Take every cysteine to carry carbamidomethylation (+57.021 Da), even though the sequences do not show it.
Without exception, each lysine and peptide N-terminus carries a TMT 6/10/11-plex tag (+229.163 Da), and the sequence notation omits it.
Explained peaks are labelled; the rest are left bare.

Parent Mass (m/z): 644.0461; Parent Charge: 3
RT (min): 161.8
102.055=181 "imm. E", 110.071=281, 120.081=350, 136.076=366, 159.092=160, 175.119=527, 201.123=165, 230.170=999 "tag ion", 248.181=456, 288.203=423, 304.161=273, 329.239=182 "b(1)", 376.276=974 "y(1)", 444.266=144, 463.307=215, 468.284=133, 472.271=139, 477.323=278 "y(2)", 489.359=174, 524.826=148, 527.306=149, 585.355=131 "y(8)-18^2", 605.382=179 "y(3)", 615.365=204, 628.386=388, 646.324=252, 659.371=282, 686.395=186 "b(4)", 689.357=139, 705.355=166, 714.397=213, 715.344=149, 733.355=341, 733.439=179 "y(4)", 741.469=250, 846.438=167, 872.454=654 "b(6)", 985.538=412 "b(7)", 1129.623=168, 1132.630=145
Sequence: VLEDGELLVQQTK (99%)
PTMs: only the fixed ones | Formula: C80[13C]8H150N18[15N]2O27 | Precursor error: -1.2 ppm | Matched intensity: 38% | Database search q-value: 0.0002 | Residues whose order the peaks leave open: L2-D4, G5-E6, L8-V9

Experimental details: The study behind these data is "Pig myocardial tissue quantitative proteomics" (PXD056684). Source species: Sus scrofa domesticus. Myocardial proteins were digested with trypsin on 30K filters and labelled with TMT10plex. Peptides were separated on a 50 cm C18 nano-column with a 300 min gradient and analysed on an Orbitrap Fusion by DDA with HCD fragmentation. Experimental condition: strain: Large White; material: myocardial tissue. enzyme=trypsin. Instrument = Orbitrap Fusion; fragmentation = HCD.